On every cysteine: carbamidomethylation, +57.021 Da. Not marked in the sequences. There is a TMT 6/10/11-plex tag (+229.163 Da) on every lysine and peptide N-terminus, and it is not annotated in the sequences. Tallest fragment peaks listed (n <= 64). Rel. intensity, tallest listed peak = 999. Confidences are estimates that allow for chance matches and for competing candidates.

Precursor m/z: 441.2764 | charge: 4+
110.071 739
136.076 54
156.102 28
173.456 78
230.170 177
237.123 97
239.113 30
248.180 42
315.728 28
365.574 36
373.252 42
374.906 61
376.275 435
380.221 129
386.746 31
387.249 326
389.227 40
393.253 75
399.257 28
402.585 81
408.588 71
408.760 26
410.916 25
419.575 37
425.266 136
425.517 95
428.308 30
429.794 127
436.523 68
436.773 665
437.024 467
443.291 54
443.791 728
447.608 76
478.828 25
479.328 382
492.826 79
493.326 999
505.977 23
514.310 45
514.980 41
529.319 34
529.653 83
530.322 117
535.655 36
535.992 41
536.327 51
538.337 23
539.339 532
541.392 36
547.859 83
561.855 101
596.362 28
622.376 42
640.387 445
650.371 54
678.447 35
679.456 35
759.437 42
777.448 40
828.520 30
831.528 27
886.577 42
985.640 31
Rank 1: GKELVHTYK (firm)
Modified residues: only the fixed ones
Precursor mass error: +0.4 ppm
Share of listed intensity explained: 71%
Bond coverage: 6 of 8
Protein's organism: Homo sapiens
Precursor neutral mass: 1761.076 Da
Order taken from the database: G1-E3
Explained peaks: 376.275 y1, 539.339 y2, 640.387 y3, 777.448 y4, 389.227 y4^2, 387.249 b3^2, 886.577 b4, 443.791 b4^2, 985.640 b5, 493.326 b5^2, 561.855 b6^2, 374.906 b6^3, 408.588 b7^3, 622.376 y3-H2O, 759.437 y4-H2O, 380.221 y4-H2O^2, 436.773 parent-H2O^4, 437.024 parent-NH3^4, 239.113 internal HT, 110.071 imm(H), 136.076 imm(Y), 230.170 whole tag

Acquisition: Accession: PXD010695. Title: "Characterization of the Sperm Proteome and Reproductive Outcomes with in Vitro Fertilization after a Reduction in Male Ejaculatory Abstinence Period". Species sampled: Homo sapiens. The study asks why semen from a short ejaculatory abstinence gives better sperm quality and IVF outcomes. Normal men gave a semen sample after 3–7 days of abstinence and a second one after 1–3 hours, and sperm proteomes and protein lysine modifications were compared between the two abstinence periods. Conditions of this sample: material: sperm from semen; clinical group: normal. The peptides result from digestion with trypsin. These are HCD spectra acquired on Orbitrap Fusion.